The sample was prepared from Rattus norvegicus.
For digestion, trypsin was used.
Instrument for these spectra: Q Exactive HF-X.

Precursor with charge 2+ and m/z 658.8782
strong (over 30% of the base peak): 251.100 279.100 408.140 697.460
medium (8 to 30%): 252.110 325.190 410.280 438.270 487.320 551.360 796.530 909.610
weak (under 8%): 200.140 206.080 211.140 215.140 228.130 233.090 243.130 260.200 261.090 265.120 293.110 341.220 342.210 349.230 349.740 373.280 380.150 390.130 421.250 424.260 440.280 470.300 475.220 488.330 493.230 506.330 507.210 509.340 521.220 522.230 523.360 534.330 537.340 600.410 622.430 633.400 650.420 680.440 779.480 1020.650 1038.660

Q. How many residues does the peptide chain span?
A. Residues: 11.

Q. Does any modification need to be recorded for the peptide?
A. No.

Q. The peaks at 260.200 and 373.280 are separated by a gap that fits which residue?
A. The gap equals 113.080 and corresponds to leucine or isoleucine (L/I), which has a residue mass of 113.084.

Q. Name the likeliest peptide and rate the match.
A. DYEIVPINLIK [0.99]

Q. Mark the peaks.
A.
| m/z | ion |
|---|---|
| 260.200 | y2 |
| 373.280 | y3 |
| 487.320 | y4 |
| 600.410 | y5 |
| 697.460 | y6 |
| 349.230 | y6^2 |
| 796.530 | y7 |
| 909.610 | y8 |
| 1038.660 | y9 |
| 279.100 | b2 |
| 408.140 | b3 |
| 521.220 | b4 |
| 470.300 | y4-NH3 |
| 680.440 | y6-NH3 |
| 1020.650 | y9-H2O |
| 261.090 | b2-H2O |
| 390.130 | b3-H2O |
| 251.100 | a2 |
| 380.150 | a3 |
| 493.230 | a4 |
| 341.220 | int INL |
| 438.270 | int PINL |